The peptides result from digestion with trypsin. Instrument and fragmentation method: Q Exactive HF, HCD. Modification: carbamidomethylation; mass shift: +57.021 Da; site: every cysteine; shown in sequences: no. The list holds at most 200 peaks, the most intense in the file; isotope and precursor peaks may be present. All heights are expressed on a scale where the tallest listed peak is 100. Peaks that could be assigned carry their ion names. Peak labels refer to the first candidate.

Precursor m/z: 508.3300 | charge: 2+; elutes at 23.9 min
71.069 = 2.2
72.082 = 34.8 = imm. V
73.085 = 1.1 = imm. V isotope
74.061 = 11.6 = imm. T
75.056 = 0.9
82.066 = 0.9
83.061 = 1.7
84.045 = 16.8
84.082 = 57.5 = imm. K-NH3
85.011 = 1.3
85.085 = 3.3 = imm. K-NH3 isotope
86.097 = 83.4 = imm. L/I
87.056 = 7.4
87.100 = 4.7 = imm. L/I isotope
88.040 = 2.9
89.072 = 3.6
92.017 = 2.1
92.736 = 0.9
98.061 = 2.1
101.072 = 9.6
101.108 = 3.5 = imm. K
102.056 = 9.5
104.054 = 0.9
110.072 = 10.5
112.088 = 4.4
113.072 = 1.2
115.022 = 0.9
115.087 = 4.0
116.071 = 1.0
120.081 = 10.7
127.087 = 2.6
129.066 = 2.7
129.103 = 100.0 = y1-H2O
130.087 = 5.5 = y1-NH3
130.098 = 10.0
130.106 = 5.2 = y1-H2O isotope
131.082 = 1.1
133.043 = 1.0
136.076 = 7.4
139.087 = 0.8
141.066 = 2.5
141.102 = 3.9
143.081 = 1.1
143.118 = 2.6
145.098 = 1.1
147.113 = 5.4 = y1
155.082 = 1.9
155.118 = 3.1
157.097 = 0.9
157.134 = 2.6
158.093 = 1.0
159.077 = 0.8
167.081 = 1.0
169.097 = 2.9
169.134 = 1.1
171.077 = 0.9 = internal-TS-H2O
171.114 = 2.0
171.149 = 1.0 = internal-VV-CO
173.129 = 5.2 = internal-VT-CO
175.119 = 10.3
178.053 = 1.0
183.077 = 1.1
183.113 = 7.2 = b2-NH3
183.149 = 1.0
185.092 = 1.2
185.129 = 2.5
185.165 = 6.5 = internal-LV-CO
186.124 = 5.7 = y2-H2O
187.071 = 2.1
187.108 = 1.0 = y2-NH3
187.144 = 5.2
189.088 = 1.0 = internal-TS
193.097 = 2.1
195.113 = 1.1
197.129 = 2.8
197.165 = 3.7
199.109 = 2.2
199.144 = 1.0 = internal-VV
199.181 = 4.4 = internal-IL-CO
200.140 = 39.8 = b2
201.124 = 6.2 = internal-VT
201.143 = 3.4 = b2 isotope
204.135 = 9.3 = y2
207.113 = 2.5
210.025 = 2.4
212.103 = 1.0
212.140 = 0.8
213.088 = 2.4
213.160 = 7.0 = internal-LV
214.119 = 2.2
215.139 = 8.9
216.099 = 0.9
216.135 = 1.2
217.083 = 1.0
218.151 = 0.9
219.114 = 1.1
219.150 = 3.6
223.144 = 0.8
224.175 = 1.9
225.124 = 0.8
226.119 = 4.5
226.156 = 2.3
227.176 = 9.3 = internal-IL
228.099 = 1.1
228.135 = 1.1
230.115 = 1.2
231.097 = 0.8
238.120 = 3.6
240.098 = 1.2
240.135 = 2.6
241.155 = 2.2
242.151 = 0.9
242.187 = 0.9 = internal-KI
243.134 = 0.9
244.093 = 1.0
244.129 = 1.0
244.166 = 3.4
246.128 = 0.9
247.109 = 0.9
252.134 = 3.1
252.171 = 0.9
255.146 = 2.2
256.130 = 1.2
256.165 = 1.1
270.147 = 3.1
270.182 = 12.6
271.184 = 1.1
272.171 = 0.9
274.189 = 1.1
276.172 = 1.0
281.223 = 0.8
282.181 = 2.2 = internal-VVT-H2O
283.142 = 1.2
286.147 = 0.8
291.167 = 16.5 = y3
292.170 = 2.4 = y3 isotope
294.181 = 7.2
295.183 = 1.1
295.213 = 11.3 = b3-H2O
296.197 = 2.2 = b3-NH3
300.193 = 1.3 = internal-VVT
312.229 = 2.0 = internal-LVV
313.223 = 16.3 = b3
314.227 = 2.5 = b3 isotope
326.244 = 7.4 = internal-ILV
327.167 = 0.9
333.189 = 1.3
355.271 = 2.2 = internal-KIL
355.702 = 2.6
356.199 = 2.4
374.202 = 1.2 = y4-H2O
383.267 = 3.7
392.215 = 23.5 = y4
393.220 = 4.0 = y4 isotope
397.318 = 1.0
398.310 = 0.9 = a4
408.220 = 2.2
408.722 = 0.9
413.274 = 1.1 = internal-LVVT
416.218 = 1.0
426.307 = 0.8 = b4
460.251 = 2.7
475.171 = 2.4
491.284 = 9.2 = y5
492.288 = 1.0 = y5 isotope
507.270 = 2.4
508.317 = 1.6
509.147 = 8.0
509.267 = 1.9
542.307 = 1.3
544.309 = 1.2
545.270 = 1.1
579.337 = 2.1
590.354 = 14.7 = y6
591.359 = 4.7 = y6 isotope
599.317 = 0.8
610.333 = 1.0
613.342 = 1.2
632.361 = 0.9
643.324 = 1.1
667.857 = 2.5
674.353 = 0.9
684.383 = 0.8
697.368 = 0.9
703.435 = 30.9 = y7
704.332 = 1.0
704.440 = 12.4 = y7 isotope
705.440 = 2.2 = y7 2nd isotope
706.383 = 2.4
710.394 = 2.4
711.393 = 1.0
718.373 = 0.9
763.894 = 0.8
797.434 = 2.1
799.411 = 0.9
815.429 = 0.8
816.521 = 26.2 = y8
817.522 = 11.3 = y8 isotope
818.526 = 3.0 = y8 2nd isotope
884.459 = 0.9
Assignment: AKILVVTSGK (near certain)
Molecular formula: C46H86N12O13 | Bonds covered: 8 of 9 | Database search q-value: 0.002 | Observed mass: 1014.645 Da